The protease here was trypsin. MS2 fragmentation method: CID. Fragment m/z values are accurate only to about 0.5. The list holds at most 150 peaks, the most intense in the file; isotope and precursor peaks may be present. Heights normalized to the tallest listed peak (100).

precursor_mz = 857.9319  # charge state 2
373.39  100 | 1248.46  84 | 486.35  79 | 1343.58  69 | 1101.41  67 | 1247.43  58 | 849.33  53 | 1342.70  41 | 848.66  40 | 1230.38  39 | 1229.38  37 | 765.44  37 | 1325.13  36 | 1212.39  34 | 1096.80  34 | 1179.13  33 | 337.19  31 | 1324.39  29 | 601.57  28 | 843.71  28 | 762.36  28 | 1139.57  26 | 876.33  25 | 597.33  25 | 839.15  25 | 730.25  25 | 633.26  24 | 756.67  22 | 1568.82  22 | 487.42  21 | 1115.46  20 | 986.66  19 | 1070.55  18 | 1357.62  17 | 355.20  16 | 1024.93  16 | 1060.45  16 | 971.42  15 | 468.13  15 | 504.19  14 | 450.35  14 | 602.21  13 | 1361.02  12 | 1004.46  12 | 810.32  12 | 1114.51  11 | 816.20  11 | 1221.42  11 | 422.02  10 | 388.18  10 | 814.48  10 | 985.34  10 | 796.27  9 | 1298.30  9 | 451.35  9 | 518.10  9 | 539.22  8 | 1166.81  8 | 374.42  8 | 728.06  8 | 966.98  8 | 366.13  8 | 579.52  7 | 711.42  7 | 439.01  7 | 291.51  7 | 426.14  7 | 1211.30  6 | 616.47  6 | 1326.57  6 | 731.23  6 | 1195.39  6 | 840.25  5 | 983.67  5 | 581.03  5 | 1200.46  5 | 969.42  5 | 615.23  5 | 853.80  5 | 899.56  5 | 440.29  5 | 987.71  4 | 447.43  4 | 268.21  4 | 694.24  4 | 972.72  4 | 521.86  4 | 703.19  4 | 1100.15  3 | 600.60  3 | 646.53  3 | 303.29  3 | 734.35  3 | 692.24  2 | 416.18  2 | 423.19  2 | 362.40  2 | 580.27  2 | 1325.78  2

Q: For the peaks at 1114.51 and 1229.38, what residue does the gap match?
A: The residue mass of aspartate (D) is 115.03, which matches the gap of 114.87.

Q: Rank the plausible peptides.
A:
#1 EGPAIFEQLEDLPEK (prob. 0.99)

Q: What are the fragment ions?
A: 337.19 = b4-18, 355.20 = b4, 373.39 = y3, 374.42 = y3 iso1, 440.29 = a5, 450.35 = b5-18, 468.13 = b5, 486.35 = y4, 487.42 = y4 iso1, 597.33 = b6-18, 601.57 = y5, 615.23 = b6, 730.25 = y6, 731.23 = y6 iso1, 843.71 = y7, 849.33 = precursor-18^2, 971.42 = y8, 1114.51 = b10, 1229.38 = b11, 1247.43 = y10, 1325.78 = b12-17, 1342.70 = b12, 1568.82 = b14

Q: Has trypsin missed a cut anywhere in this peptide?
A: No missed cleavages.

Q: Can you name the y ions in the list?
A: y3, y4, y5, y6, y7, y8 and y10.

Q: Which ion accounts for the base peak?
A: m/z 373.39 = y3; the last 3 residues (PEK), charge 1+.